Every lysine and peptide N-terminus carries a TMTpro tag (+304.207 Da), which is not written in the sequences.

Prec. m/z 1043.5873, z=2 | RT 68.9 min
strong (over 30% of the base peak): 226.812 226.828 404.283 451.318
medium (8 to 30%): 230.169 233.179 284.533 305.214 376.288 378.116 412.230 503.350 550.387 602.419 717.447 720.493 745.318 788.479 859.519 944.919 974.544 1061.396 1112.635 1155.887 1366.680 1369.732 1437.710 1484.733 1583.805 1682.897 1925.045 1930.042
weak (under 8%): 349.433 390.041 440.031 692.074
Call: VVVDAADYNDAVVK
P(correct): 99%
Modified residues: only the fixed ones
Formula: C81[13C]14H154N18[15N]4O29
Monoisotopic mass: 2085.1603 Da
Precursor error: -0.1 ppm
Intensity explained: 56%
Protein: Uncharacterized protein (Bd2212, Q6ML11)
Location: 442-455
Measured neutral mass: 2085.160 Da
Order not fixed by the main ion series: Y8-D10
Peaks accounted for: b1 = 404.283 | y1 = 451.318 | b7 = 974.544 | y2 = 550.387 | b4 = 717.447 | b2 = 503.350 | y4 = 720.493 | b10 = 1366.680 | b3 = 602.419 | b11 = 1437.710 | b6 = 859.519 | y10 = 1369.732 | a1 = 376.288 | b5 = 788.479 | whole tag = 305.214 | y7 = 1112.635 | y12 = 1583.805 | y13 = 1682.897

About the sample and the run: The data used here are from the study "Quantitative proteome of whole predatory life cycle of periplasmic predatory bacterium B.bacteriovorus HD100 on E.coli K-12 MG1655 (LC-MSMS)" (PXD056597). Organism(s): Bdellovibrio bacteriovorus HD100. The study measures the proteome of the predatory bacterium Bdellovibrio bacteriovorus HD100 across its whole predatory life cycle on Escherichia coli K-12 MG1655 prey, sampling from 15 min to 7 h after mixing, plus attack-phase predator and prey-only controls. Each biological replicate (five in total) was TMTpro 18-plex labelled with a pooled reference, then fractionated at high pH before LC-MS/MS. enzyme=trypsin. Acquisition was done on Orbitrap Fusion Lumos.